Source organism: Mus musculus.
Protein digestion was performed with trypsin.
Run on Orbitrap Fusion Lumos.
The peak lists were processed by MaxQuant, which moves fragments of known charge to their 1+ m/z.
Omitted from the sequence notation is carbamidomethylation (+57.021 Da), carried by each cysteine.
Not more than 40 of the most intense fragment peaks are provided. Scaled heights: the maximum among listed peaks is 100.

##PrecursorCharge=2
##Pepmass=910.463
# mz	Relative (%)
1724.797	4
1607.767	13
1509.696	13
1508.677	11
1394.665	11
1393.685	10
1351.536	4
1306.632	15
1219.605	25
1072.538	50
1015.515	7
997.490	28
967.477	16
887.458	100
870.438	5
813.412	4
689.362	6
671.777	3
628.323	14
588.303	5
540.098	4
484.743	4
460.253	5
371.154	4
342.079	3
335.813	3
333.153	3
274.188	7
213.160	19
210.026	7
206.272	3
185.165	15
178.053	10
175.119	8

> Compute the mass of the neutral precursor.
1818.911 Da; that is (m/z − 1.00728) times 2.

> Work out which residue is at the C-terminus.
Arginine, written R.

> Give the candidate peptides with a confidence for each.
* VLVDSSFGQPTTQGEVR (secure)

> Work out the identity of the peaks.
175.119 y1
274.188 y2
460.253 y4
588.303 y5
689.362 y6
887.458 y8
1015.515 y9
1072.538 y10
1219.605 y11
1306.632 y12
1393.685 y13
1508.677 y14
1607.767 y15
213.160 b2
870.438 y8-NH3
997.490 y9-H2O
185.165 a2
333.153 int. FGQ

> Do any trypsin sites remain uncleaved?
Zero missed sites.

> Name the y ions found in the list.
y1, y2, y4, y5, y6, y8, y9, y10, y11, y12, y13, y14 and y15.

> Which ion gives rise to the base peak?
m/z 887.458 represents y8, namely the last 8 residues (PTTQGEVR), charge 1+.